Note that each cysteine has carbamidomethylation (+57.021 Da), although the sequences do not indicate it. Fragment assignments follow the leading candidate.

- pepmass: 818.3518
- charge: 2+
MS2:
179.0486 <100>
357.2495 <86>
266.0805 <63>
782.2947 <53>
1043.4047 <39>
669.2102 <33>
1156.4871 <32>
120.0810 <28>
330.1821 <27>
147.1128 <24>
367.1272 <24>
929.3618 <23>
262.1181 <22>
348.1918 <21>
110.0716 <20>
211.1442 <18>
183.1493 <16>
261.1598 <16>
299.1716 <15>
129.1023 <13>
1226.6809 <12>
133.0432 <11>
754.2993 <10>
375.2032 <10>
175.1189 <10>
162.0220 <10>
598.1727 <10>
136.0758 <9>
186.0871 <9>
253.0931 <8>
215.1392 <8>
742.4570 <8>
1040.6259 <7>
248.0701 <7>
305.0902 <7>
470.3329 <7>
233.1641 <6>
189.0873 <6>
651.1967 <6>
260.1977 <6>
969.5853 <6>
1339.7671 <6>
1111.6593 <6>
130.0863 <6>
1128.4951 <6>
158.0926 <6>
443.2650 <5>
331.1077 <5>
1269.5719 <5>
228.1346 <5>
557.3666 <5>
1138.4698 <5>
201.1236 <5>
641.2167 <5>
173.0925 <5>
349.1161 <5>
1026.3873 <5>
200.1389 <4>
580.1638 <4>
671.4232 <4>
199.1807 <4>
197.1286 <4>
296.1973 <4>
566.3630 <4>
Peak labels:
y1: 179.0486
y2: 266.0805
b7: 782.2947
b9: 1043.4047
b6: 669.2102
b10: 1156.4871
immonium F: 120.0810
y3: 367.1272
b8: 929.3618
int FN: 262.1181
immonium H: 110.0716
int IF: 261.1598
immonium C(cam): 133.0432
a7: 754.2993
int IFN: 375.2032
b5: 598.1727
b2: 253.0931
int IT: 215.1392
y2-18: 248.0701
int IF-28: 233.1641
int TS: 189.0873
b6-18: 651.1967
a10: 1128.4951
b11: 1269.5719
int NL: 228.1346
b10-18: 1138.4698
a6: 641.2167
y3-18: 349.1161
b9-17: 1026.3873
int NL-28: 200.1389
b5-18: 580.1638
int IT-18: 197.1286
Call: HDDDDAIFNLITSC (0.99)
Mods: only the fixed ones
Molecular formula: C68H102N18O27S
Error: +0.5 ppm
Explained intensity: 61%
Bonds covered: 10 of 13
Measured neutral mass: 1634.689 Da
Residues the ladder does not order: H1-D2

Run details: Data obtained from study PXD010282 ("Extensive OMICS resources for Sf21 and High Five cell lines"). Organisms in this study: Spodoptera frugiperda and Trichoplusia ni. Recorded for this sample: strain: Sf21; material: cells; extract: tryptic peptides, high pH reversed-phase prefractionated; method: MaxQuant Andromeda peak list, HCD FTMS. Peptides were generated by digestion with trypsin. Note that fragments of known charge are reported as if singly charged.